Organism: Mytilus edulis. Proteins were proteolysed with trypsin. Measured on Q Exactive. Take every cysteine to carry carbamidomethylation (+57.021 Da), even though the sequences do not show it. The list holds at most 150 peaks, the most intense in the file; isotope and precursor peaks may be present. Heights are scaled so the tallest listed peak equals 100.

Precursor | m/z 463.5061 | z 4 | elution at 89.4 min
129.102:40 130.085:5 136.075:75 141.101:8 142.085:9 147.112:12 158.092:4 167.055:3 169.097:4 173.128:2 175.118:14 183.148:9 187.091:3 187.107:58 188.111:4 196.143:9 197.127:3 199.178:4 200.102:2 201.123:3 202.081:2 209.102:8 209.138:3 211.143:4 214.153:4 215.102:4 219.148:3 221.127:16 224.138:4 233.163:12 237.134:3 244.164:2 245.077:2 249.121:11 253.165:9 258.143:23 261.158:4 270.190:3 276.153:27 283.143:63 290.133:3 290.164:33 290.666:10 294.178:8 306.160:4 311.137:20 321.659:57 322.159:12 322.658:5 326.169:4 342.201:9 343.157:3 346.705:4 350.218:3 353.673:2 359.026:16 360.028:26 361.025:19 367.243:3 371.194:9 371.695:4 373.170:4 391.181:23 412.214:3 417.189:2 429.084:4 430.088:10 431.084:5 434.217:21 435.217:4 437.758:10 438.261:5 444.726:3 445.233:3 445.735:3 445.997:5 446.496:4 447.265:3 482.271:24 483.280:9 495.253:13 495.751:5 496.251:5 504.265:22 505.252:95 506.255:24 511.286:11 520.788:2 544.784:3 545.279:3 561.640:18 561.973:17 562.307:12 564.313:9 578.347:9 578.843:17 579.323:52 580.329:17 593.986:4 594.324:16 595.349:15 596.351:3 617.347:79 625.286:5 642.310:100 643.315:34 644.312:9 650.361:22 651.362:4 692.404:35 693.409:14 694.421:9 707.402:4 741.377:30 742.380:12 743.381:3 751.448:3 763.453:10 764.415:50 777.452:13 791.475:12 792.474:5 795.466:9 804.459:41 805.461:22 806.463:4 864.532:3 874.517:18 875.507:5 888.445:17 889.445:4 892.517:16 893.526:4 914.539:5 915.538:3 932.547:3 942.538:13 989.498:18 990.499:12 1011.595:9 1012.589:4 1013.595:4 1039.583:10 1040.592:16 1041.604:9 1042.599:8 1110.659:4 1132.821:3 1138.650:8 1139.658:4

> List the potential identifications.
APIRPDIVTFVHAQMR (firm)

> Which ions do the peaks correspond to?
y1 175.118
y2 306.160
y3 434.217
y4 505.252
y5 642.310
y5^2 321.659
y6 741.377
y6^2 371.194
y7 888.445
y7^2 444.726
y8 989.498
y8^2 495.253
y9^2 544.784
y14^3 561.640
y15^3 593.986
b2 169.097
b6 650.361
b7 763.453
y1-17 158.092
y3-17 417.189
y3-17^2 209.102
y5-17 625.286
b14-18^2 764.415
a2 141.101
PDI internal 326.169
PIR internal 367.243
IRPD internal 482.271
PIRPD internal 579.323
PIRPDI internal 692.404
y5^2 iso1 322.159
y6^2 iso1 371.695
y3 iso1 435.217
y8^2 iso1 495.751
y8^2 iso2 496.251
y4 iso1 506.255
y14^3 iso1 561.973
y14^3 iso2 562.307
PIRPD internal iso1 580.329
y5 iso1 643.315
b6 iso1 651.362
PIRPDI internal iso1 693.409
y6 iso1 742.380
y6 iso2 743.381
y7 iso1 889.445
y8 iso1 990.499

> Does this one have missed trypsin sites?
Missed cleavages: none.

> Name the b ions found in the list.
b2, b6 and b7.